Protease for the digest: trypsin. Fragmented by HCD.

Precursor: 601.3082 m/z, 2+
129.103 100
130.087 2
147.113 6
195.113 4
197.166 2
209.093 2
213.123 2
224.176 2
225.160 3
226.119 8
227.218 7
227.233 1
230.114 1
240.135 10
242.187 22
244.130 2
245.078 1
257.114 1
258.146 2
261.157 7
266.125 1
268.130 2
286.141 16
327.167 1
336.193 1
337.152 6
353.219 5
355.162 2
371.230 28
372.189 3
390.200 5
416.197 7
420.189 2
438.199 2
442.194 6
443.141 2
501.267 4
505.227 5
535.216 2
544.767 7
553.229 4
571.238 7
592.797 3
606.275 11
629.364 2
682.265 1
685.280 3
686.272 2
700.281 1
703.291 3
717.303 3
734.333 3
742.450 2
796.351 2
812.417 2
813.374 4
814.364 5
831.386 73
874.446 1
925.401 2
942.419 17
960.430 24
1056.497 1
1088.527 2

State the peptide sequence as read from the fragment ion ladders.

Taking the precursor at m/z 601.3082 with its charge of 2+, we get a neutral mass of 1200.602 Da.

y-ion ladder, read starting at the C-terminus, from H2O plus a proton (19.018):
y1 147.113: +128.095 = K
y2 261.157: +114.044 = N
y3 390.200: +129.043 = E
y4 505.227: +115.027 = D
y5 606.275: +101.048 = T
y6 734.333: +128.058 = Q
y7 831.386: +97.053 = P
y8 960.430: +129.044 = E
y9 1088.527: +128.097 = K
From the end of the y ladder to the whole peptide (MH+): 113.08 = L/I

Stepping through the b ions from the N-terminus, beginning from a proton (1.007):
b2 242.187: +241.180 = a mass that would fit K + L/I
b3 371.230: +129.043 = E
b? 812.417: +441.187 = an unresolved gap
The last b ion falls 371.18 short of MH+ minus water, which corresponds to an unresolved gap

The peptide assignment is LKEPQTDENK, for which the calculated mass is 1200.599 Da. The steps do not tell L from I, so the letters chosen there are not shown by the ladders.

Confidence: 0.99
Annotation:
147.11,y1
261.16,y2
390.20,y3
505.23,y4
606.28,y5
734.33,y6
831.39,y7
416.20,y7^2+
960.43,y8
1088.53,y9
544.77,y9^2+
242.19,b2
371.23,b3
812.42,b7
129.10,y1-18
130.09,y1-17
244.13,y2-17
372.19,y3-18
717.30,y6-17
813.37,y7-18
814.36,y7-17
942.42,y8-18
224.18,b2-18
225.16,b2-17
353.22,b3-18
592.80,p-17^2+
226.12,int(PQ)
230.11,int(QT)
240.14,int(KE-18)
245.08,int(DE)
258.15,int(KE)
327.17,int(PQT)
337.15,int(EPQ-18)
355.16,int(EPQ)
442.19,int(PQTD)
571.24,int(PQTDE)
685.28,int(PQTDEN)